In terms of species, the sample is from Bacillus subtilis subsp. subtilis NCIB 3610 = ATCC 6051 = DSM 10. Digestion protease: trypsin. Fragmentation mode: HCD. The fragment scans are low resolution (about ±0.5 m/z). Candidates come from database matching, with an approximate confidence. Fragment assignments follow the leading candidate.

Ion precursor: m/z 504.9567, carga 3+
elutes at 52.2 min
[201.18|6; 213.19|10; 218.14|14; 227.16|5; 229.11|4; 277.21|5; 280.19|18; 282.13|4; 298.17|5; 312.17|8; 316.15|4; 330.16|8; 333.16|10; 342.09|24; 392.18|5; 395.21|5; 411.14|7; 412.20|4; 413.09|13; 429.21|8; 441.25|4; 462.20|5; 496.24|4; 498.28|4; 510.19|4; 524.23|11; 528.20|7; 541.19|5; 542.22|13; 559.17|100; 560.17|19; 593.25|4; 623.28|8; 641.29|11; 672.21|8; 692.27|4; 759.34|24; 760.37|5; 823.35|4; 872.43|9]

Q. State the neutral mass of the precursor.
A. 1511.848 Da, obtained as 3 × (m/z − 1.00728).

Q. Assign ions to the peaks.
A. y5 at 559.17, y7 at 759.34, y5 M+1 at 560.17, y5²⁺ at 280.19, y2 at 218.14, b5 or y5-NH3 at 542.22, b6 at 641.29, b5-H2O at 524.23, y3 at 333.16, b2 at 213.19, y8 at 872.43, b6-H2O at 623.28, y6 at 672.21, y2-NH3 at 201.18, y4 at 462.20, y5-H2O at 541.19, a3 at 298.17, y7 M+1 at 760.37, b4 at 441.25, y3-NH3 at 316.15

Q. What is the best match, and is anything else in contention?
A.
1) VILDTVLSIPEDAK (firm)